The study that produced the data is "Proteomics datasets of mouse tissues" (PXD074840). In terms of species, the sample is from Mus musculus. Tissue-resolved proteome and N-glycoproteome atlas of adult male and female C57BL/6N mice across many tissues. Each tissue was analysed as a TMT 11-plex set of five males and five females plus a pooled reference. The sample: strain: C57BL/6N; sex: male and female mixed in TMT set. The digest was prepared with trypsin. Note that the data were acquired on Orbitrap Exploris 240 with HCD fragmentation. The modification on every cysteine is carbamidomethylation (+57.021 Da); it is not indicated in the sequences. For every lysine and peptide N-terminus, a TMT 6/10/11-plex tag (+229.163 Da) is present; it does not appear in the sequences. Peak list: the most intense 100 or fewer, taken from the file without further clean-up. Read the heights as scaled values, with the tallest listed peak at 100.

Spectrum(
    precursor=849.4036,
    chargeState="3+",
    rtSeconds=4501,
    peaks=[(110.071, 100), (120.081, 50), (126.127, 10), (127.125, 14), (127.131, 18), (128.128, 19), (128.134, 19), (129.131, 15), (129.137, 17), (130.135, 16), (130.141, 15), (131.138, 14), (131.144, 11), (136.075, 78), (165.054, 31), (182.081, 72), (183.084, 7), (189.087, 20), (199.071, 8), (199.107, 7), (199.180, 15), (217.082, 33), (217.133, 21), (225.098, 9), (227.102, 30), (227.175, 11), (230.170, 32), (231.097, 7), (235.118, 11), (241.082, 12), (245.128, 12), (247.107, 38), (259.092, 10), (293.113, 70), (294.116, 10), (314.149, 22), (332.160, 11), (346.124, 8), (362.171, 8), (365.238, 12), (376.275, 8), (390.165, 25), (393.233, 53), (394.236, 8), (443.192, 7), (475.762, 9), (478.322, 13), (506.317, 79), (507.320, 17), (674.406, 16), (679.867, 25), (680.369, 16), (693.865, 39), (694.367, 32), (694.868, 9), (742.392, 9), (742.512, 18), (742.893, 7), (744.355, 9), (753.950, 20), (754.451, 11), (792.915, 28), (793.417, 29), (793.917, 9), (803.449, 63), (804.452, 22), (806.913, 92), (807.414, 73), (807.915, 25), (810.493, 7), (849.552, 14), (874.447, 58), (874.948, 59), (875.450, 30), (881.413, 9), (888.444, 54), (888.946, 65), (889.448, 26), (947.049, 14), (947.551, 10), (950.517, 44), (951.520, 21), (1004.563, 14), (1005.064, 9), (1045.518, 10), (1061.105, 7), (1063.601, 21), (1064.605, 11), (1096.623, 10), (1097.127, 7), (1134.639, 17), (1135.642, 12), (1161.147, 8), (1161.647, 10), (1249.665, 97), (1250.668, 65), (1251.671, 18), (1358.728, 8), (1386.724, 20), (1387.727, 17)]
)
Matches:
1. YLPAEFLADHPEYPFSEEY (prob. 99%)
Molecular formula: C119[13C]4H165N22[15N]O36
Mass error: -0.1 ppm
Bonds covered: 13 of 18
Neutral mass: 2545.189 Da
Matched peaks: H immonium (110.071); F immonium (120.081); reporter (126.127); reporter (127.125); reporter (127.131); reporter (128.128); reporter (128.134); reporter (129.131); reporter (129.137); reporter (130.135); reporter (130.141); reporter (131.138); reporter (131.144); Y immonium (136.075); y1 (182.081); y1+i (183.084); int(SE-CO) (189.087); int(SE-H2O) (199.071); int(PE-CO) (199.107); int(SE) (217.082); int(PF-CO) (217.133); int(PE) (227.102); whole tag (230.170); int(EE-CO) (231.097); int(HP) (235.118); int(EE-H2O) (241.082); int(PF) (245.128); int(EE) (259.092); y2-H2O (293.113); y2-H2O+i (294.116); int(PFS-H2O) (314.149); int(PFS) (332.160); int(SEE) (346.124); a1 (365.238); int(PEY) (390.165); b1 (393.233); b1+i (394.236); a2 (478.322); b2 (506.317); b2+i (507.320); b4 (674.406); b10²⁺ (693.865); b10²⁺+i (694.367); b10²⁺+2i (694.868); b11²⁺ (742.392); b11²⁺+i (742.893); b5 (803.449); b5+i (804.452); b12²⁺ (806.913); b12²⁺+i (807.414); b12²⁺+2i (807.915); b13²⁺ (888.444); b13²⁺+i (888.946); b13²⁺+2i (889.448); b6 (950.517); b6+i (951.520); b7 (1063.601); b7+i (1064.605); b8 (1134.639); b8+i (1135.642); b9 (1249.665); b9+i (1250.668); b9+2i (1251.671); a10 (1358.728); b10 (1386.724); b10+i (1387.727)